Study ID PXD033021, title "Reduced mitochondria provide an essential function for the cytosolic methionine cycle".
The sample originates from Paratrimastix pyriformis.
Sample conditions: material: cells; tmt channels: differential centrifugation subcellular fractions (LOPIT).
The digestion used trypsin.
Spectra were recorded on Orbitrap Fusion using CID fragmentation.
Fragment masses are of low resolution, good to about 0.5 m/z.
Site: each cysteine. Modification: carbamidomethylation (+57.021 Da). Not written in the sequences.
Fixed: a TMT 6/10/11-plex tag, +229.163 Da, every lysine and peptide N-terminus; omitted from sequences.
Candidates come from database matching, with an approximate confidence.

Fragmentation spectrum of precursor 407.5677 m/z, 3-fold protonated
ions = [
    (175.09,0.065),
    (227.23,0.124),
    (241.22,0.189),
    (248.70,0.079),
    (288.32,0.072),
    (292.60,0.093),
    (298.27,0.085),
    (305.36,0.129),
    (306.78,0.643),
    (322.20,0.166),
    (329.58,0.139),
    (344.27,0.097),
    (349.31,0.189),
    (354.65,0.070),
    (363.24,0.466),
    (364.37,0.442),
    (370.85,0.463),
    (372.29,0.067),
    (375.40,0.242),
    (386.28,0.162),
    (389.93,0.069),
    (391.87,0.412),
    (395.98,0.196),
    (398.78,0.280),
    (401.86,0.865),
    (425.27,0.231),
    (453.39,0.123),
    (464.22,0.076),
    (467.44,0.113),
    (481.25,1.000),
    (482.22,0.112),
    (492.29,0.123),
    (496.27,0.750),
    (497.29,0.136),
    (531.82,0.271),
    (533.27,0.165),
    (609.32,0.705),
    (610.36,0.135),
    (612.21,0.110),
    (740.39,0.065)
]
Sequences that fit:
  NHMLAHLR, 0.99
Mods: only the fixed ones
Calculated monoisotopic mass: 1219.6811 Da
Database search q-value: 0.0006
Protein match: Phosphorylase superfamily protein (PAPYR_2358, A0ABQ8UQ64)
Termini: one end was not made by the enzyme
Fragment ions:
mz,ion
175.09,y1
241.22,b2²⁺
248.70,y4²⁺
288.32,y2
305.36,y5²⁺
306.78,b3²⁺
344.27,b1
363.24,b4²⁺
370.85,y6²⁺
389.93,b5-H2O²⁺
398.78,b5²⁺
401.86,precursor-H2O³⁺
425.27,y3
453.39,a2
464.22,b2-NH3
467.44,b6²⁺
481.25,b2
482.22,b2 M+1
496.27,y4
497.29,y4 M+1
609.32,y5
610.36,y5 M+1
612.21,b3
740.39,y6